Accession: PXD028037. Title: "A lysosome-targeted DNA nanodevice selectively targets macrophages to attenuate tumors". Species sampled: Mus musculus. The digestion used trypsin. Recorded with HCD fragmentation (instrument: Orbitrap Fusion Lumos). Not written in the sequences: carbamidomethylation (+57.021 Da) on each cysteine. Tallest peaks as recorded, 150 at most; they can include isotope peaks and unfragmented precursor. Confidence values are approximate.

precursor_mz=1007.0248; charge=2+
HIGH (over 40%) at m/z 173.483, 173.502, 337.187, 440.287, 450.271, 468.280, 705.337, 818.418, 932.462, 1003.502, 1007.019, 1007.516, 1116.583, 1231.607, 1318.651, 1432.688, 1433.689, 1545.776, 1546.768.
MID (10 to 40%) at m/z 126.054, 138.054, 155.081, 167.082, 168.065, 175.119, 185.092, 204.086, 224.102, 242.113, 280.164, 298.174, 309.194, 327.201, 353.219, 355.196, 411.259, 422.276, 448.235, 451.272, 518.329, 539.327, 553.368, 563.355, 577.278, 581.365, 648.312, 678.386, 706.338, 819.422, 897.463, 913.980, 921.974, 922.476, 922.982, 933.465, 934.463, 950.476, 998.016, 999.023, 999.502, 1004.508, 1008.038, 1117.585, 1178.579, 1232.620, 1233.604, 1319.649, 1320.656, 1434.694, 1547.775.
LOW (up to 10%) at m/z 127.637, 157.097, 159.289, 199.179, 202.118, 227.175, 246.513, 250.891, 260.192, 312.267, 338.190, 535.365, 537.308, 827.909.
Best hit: IGPSILNSDLANLGAECLR 99%
PTMs: only the fixed ones
Formula: C85H145N25O29S
Precursor error: -0.5 ppm
Intensity explained: 80%
Bond coverage: 16 of 18
Protein match: Ribulose-phosphate 3-epimerase (Rpe, Q8VEE0)
Protein positions: 7-25
Taxon: Mus musculus
Neutral mass: 2012.035 Da
Labelled peaks:
- internal GP, 155.081
- internal PS-CO, 157.097
- internal PS-H2O, 167.082
- y(1), 175.119
- internal PS, 185.092
- internal IL-CO, 199.179
- internal GPS-H2O, 224.102
- internal IL, 227.175
- internal GPS, 242.113
- internal PSI-H2O, 280.164
- internal PSI, 298.174
- a(4), 327.201
- b(4)-H2O, 337.187
- b(4)-H2O M+1, 338.190
- b(4), 355.196
- internal PSIL, 411.259
- a(5), 440.287
- y(3), 448.235
- b(5)-H2O, 450.271
- b(5)-H2O M+1, 451.272
- b(5), 468.280
- a(6), 553.368
- b(6)-H2O, 563.355
- y(4), 577.278
- b(6), 581.365
- y(5), 648.312
- b(7)-NH3, 678.386
- y(6), 705.337
- y(6) M+1, 706.338
- y(7), 818.418
- y(7) M+1, 819.422
- b(9), 897.463
- y(17)++, 921.974
- y(17)++ M+1, 922.476
- y(17)++ M+2, 922.982
- y(8), 932.462
- y(8) M+1, 933.465
- y(8) M+2, 934.463
- y(18)++, 950.476
- precursor-H2O++, 998.016
- y(9), 1003.502
- y(9) M+1, 1004.508
- precursor++, 1007.019
- precursor++ M+1, 1007.516
- y(10), 1116.583
- y(10) M+1, 1117.585
- y(11), 1231.607
- y(11) M+1, 1232.620
- y(12), 1318.651
- y(12) M+1, 1319.649
- y(12) M+2, 1320.656
- y(13), 1432.688
- y(13) M+1, 1433.689
- y(13) M+2, 1434.694
- y(14), 1545.776
- y(14) M+1, 1546.768
- y(14) M+2, 1547.775